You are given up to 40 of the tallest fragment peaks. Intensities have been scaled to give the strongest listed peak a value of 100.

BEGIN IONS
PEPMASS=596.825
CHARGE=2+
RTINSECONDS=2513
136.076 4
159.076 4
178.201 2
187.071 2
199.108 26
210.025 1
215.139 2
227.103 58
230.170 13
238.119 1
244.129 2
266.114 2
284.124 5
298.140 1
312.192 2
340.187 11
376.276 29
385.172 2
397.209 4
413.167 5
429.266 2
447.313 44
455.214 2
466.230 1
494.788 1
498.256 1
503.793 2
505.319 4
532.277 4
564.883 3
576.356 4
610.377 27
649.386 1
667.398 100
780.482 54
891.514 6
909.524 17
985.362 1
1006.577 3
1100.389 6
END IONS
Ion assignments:
376.276 y1 +K[TMT6plex]
447.313 y2 +A
610.377 y3 +Y
667.398 y4 +G
780.482 y5 +L
909.524 y6 +E
1006.577 y7 +P
503.793 y7^2
187.071 b2 +DA
284.124 b3 +P
413.167 b4 +E
649.386 y4-H2O
891.514 y6-H2O
494.788 y7-H2O^2
266.114 b3-H2O
159.076 a2
385.172 a4
199.108 PE-CO internal
227.103 PE internal
298.140 APE internal
340.187 PEL internal
397.209 PELG internal
136.076 immonium Y
230.170 tag ion
Ranked matches:
  DAPELGYAK[TMT6plex] (99%)
Molecular formula: C51[13C]4H86N11[15N]O17; Monoisotopic mass: 1191.6338 Da; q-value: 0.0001; Organism: Mus musculus; Neutral mass: 1191.635 Da

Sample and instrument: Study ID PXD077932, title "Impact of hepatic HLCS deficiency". In terms of species, the sample is from Mus musculus. Sample conditions: run type: fraction series; material: liver; genotype: Hlcs floxed; time: 24 h fasted; tmt mix: eGFP-injected control and iCre-injected Hlcs liver knockout; fraction: 9. Proteins were proteolysed with trypsin. The instrument in this experiment was Orbitrap Fusion Lumos; ions were fragmented by HCD.